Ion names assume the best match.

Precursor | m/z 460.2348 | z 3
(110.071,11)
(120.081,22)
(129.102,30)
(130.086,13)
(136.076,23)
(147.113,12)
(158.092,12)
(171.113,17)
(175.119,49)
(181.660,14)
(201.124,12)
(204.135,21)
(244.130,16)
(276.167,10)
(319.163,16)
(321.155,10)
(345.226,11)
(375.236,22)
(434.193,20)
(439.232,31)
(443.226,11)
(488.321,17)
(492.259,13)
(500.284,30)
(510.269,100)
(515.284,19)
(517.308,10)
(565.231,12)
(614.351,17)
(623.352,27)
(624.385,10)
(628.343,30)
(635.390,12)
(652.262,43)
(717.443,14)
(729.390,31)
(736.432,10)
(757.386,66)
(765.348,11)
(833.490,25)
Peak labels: y1+ +K at 147.113 | y2+ +G at 204.135 | y3+ +D at 319.163 | y4+ +D at 434.193 | y5+ +M at 565.231 | y6+ +S at 652.262 | y7+ +I at 765.348 | b2+ +KD at 244.130 | b5+ +SIA at 515.284 | b6+ +V at 614.351 | y1-H2O+ at 129.102 | y1-NH3+ at 130.086
Rank 1: KDSIAVISMDDGK - 99%
Modifications: none | Theoretical neutral mass: 1377.6810 Da | Bonds covered: 9 of 12
Probable second peptide in the scan: TRLEQEIATYR/3 at m/z 460.58, with y1+ at 175.119 | y3+ at 439.232 | b4+ at 500.284 | y4+ at 510.269 | y5+ at 623.352 | b5+ at 628.343 | b6+ at 757.386

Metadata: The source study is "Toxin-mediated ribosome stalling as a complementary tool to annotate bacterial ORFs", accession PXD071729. Origin (species): Mycobacterium tuberculosis H37Rv. The protein sample was treated with trypsin for digestion. Spectra from Orbitrap Eclipse.